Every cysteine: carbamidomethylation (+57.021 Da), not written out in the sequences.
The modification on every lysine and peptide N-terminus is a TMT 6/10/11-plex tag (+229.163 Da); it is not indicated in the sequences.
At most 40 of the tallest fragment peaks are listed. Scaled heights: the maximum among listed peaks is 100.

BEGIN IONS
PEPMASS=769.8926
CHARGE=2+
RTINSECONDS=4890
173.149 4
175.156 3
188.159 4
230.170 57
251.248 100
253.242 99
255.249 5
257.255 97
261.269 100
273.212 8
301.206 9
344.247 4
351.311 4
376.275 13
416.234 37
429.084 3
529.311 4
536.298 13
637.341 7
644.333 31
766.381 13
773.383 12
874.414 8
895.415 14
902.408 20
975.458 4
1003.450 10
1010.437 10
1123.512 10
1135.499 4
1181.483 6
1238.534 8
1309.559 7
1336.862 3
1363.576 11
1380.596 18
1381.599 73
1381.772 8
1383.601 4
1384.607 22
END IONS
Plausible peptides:
- ADLDEETCK: 0.90
Molecular formula: C58[13C]8H109N13[15N]2O24S
Calculated monoisotopic mass: 1537.7700 Da
Precursor mass error: +0.4 ppm
Share of listed intensity explained: 27%
Backbone bonds with an ion: 8 of 8
Organism: Mytilus galloprovincialis
Observed mass: 1537.771 Da
Residues the ladder does not order: none
Interpreted peaks: [(230.170, "intact tag"), (416.234, "b2"), (644.333, "b4"), (902.408, "b6"), (895.415, "y5"), (536.298, "y2"), (376.275, "y1"), (766.381, "y4"), (773.383, "b5"), (301.206, "b1"), (273.212, "a1"), (637.341, "y3"), (529.311, "b3")]

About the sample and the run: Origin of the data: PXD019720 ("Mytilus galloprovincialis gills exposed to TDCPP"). The sample comes from Mytilus galloprovincialis. Sample details: run type: fraction series; material: gills; mixed conditions: control, solvent control (acetone) and TDCPP 10 µg/L at 7 and 28 days; extract: high pH reversed-phase peptide fraction; fraction: fraction 1. Proteins were digested with trypsin. The instrument was LTQ Orbitrap Elite.